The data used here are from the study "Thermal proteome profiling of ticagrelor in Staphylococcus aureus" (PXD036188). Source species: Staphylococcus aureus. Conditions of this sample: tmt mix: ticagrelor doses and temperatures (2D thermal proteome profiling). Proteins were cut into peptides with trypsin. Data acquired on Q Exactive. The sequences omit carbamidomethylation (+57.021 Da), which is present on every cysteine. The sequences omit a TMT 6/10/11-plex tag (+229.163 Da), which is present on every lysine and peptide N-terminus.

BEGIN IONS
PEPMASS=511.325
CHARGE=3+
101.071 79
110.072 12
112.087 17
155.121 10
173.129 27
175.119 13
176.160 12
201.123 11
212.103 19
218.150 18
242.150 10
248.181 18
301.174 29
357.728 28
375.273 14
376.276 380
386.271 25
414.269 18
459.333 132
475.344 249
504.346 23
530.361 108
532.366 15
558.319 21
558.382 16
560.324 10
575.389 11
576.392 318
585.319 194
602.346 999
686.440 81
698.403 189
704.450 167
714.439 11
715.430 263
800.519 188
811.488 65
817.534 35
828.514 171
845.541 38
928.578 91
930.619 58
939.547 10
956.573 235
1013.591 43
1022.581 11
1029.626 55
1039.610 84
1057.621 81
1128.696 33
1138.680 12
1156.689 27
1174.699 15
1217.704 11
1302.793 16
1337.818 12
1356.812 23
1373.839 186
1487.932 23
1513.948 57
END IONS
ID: RTDLIQTVK
Reliability: confident
Also possible: n/a
Molecular formula: C62[13C]8H124N16[15N]2O19
Intensity explained: 81%
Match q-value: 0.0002
Order taken from the database: T2-D3
Interpreted peaks:
imm(Q)	101.071
imm(R-NH3)	112.087
internal-TV-CO	173.129
internal-TV	201.123
internal-IQ	242.150
y1	376.276
b1	386.271
y2	475.344
y3-H2O	558.382
y3	576.392
b3-NH3	585.319
b3	602.346
y4-H2O	686.440
b4-NH3	698.403
y4	704.450
b4	715.430
a5	800.519
b5-NH3	811.488
y5	817.534
b5	828.514
a6	928.578
y6	930.619
b6-NH3	939.547
b6	956.573
a7	1029.626
b7-H2O	1039.610
b7	1057.621
a8	1128.696
b8-H2O	1138.680
b8	1156.689